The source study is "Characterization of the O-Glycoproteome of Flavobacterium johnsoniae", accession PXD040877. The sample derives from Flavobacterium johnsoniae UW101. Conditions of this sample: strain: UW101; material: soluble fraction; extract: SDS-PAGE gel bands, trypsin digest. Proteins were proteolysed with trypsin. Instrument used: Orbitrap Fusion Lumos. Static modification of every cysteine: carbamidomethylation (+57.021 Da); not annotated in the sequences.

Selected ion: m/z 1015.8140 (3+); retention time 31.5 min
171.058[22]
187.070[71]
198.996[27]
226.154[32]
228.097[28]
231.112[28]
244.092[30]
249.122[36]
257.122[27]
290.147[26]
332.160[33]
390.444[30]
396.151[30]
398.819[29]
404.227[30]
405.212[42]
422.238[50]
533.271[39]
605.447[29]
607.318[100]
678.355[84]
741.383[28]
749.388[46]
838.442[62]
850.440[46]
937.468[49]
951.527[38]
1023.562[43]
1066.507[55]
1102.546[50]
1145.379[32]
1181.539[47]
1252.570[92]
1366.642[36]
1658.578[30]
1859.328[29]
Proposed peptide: ADGSTFTYPKSKSYFIADESTAAGQQFK
Conf.: 0.90
Modifications: none | Elemental formula: C137H201N33O46 | Monoisotopic mass: 3044.4403 Da | Mass error: -6.6 ppm | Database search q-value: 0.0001 | Organism: Flavobacterium johnsoniae
What each peak is:
b2 187.070
internal PK 226.154
internal TF-H2O 231.112
b3 244.092
internal TF 249.122
internal QQ 257.122
y3-H2O 404.227
y3-NH3 405.212
y3 422.238
y4-NH3 533.271
y5 607.318
y6 678.355
y7 749.388
y8 850.440
y9 937.468
y10 1066.507
y11 1181.539
y12 1252.570